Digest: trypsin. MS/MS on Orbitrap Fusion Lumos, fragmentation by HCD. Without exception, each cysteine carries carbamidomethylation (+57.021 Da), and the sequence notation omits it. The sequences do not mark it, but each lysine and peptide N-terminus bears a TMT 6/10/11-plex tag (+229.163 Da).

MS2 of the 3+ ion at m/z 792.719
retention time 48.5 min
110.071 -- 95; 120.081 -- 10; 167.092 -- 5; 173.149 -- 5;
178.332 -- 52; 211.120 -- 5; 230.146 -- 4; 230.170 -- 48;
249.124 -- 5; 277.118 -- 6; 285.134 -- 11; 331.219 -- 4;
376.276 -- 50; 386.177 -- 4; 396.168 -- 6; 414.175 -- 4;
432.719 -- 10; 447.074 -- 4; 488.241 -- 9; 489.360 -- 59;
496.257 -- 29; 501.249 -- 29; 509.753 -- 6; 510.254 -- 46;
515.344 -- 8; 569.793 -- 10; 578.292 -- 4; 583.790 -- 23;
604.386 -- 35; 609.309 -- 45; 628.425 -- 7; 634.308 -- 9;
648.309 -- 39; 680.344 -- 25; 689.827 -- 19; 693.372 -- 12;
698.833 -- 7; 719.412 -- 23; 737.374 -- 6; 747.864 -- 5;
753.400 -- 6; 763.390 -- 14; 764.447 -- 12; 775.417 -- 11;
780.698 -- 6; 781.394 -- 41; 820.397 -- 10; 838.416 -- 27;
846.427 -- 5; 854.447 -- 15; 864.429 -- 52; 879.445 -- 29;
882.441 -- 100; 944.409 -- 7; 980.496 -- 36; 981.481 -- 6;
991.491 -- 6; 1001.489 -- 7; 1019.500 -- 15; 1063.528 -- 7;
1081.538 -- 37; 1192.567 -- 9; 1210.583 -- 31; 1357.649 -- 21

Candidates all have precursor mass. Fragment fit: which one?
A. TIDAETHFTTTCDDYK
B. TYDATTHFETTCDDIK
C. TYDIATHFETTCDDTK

Option B. Matched b and y ions per candidate: 2 for A, 20 for B and 3 for C.

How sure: 99%
Interpreted peaks: 376.28 = y1, 489.36 = y2, 604.39 = y3, 719.41 = y4, 879.45 = y5, 980.50 = y6, 1081.54 = y7, 1210.58 = y8, 1357.65 = y9, 747.86 = y10²⁺, 331.22 = b1, 609.31 = b3, 680.34 = b4, 781.39 = b5, 882.44 = b6, 1019.50 = b7, 510.25 = b7²⁺, 583.79 = b8²⁺, 648.31 = b9²⁺, 698.83 = b10²⁺, 1063.53 = y7-H2O, 1192.57 = y8-H2O, 763.39 = b5-H2O, 864.43 = b6-H2O, 1001.49 = b7-H2O, 501.25 = b7-H2O²⁺, 689.83 = b10-H2O²⁺, 753.40 = a5, 854.45 = a6, 249.12 = internal FE-CO, 277.12 = internal FE, 285.13 = internal HF, 396.17 = internal HFE-H2O, 414.18 = internal HFE, 110.07 = H immonium, 120.08 = F immonium, 230.17 = cleaved tag